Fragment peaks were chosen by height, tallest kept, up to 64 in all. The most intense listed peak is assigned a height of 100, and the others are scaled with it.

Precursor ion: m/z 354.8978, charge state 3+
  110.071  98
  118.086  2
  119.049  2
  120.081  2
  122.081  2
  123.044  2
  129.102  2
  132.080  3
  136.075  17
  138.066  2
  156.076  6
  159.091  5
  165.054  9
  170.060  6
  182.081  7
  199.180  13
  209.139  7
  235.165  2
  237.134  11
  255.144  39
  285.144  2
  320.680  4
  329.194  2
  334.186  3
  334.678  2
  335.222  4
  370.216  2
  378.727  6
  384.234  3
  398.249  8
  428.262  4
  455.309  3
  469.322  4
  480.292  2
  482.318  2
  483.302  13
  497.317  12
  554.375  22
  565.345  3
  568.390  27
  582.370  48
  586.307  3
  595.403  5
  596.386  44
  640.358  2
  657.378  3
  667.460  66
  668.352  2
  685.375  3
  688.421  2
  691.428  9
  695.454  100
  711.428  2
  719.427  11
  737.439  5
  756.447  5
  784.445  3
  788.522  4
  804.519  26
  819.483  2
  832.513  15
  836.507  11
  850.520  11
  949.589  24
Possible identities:
1. ILQRVVVHV: 95%
Mods: none
Mass error: +0.6 ppm
Bonds covered: 4 of 8
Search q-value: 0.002
Protein match: Inhibitor of nuclear factor kappa-B kinase subunit epsilon (IKBKE, Q14164)
Order not fixed by the main ion series: Q3-V7
Fragment annotation:
  110.071  98 imm(H)
  118.086  2 y1
  119.049  2 ?
  120.081  2 ?
  122.081  2 ?
  123.044  2 ?
  129.102  2 ?
  132.080  3 ?
  136.075  17 ?
  138.066  2 ?
  156.076  6 ?
  159.091  5 ?
  165.054  9 ?
  170.060  6 ?
  182.081  7 ?
  199.180  13 a2
  209.139  7 ?
  235.165  2 ?
  237.134  11 y2-H2O
  255.144  39 y2
  285.144  2 ?
  320.680  4 ?
  329.194  2 ?
  334.186  3 ?
  334.678  2 ?
  335.222  4 ?
  370.216  2 ?
  378.727  6 ?
  384.234  3 int. QRV
  398.249  8 int. LQR
  428.262  4 ?
  455.309  3 ?
  469.322  4 ?
  480.292  2 ?
  482.318  2 ?
  483.302  13 int. QRVV
  497.317  12 int. LQRV
  554.375  22 ?
  565.345  3 ?
  568.390  27 ?
  582.370  48 ?
  586.307  3 ?
  595.403  5 ?
  596.386  44 ?
  640.358  2 ?
  657.378  3 ?
  667.460  66 ?
  668.352  2 ?
  685.375  3 ?
  688.421  2 ?
  691.428  9 y6-NH3
  695.454  100 ?
  711.428  2 ?
  719.427  11 ?
  737.439  5 ?
  756.447  5 ?
  784.445  3 ?
  788.522  4 ?
  804.519  26 ?
  819.483  2 y7-NH3
  832.513  15 ?
  836.507  11 y7
  850.520  11 ?
  949.589  24 y8

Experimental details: Recorded for this sample: organism: Homo sapiens infected with Mycobacterium bovis BCG; strain: THP-1; material: macrophage-like cells (PMA-differentiated); treatment: infection with BCG-GFP; extract: HLA class I-bound peptides (W6/32 immunoprecipitation); fraction: pooled odd HPLC fractions. Data were acquired on peptides that had not been treated with a protease. Measurements were performed with Orbitrap Fusion Lumos as the instrument.